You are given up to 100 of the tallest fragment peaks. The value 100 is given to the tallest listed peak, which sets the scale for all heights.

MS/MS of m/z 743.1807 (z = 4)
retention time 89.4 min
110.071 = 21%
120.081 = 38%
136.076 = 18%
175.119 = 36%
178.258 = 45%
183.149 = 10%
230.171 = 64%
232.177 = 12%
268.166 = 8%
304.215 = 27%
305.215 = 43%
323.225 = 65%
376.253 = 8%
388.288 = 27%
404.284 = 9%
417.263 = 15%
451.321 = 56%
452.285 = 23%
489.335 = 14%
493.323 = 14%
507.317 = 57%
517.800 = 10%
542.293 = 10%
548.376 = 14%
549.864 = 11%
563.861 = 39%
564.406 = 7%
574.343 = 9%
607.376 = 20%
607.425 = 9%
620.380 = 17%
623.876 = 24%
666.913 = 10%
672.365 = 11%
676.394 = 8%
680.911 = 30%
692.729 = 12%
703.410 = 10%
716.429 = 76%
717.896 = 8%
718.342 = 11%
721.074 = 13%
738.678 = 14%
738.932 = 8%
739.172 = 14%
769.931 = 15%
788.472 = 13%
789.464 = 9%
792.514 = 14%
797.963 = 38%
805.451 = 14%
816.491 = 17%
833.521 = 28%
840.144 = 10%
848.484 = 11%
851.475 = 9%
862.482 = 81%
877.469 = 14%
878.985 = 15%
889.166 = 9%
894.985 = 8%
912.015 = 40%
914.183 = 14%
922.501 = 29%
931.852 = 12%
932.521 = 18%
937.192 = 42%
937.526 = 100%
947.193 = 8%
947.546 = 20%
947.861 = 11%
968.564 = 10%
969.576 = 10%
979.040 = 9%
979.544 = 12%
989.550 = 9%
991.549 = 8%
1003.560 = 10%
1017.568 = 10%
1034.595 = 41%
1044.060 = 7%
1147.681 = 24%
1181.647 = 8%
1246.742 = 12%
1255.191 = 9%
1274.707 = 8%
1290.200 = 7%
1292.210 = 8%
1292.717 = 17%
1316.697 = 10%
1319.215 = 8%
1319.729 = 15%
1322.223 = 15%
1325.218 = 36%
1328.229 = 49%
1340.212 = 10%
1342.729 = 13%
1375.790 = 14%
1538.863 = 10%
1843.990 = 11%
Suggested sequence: (+304.21)-FK(+304.21)EISFAYEVLSNPEK(+304.21)R (prob. 0.99)
Precursor error: +3.1 ppm
Matched intensity: 47%
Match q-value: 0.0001
Observed mass: 2968.694 Da
Order not shown by the fragments: K2-E3, S12-N13, P14-E15
Peak annotations:
175.119,y1
607.425,y2
304.215,y2(2+)
833.521,y4
417.263,y4(2+)
1034.595,y6
517.800,y6(2+)
1147.681,y7
574.343,y7(2+)
1246.742,y8
623.876,y8(2+)
1375.790,y9
1538.863,y10
769.931,y10(2+)
805.451,y11(2+)
878.985,y12(2+)
1843.990,y13
922.501,y13(2+)
979.040,y14(2+)
840.144,y16(3+)
452.285,b1
507.317,b3(2+)
563.861,b4(2+)
607.376,b5(2+)
680.911,b6(2+)
716.429,b7(2+)
797.963,b8(2+)
862.482,b9(2+)
912.015,b10(2+)
968.564,b11(2+)
816.491,y4-NH3
1017.568,y6-NH3
1003.560,b12-NH3(2+)
738.678,p-H2O(4+)
738.932,p-NH3(4+)
120.081,immonium F
136.076,immonium Y
305.215,tag ion
979.544,y14(2+)+i

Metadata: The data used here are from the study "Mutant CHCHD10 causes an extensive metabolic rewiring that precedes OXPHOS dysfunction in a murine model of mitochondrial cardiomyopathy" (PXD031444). Source species: Mus musculus. Conditions of this sample: material: heart. Protease used: trypsin. The instrument in this experiment was Orbitrap Fusion Lumos; ions were fragmented by HCD.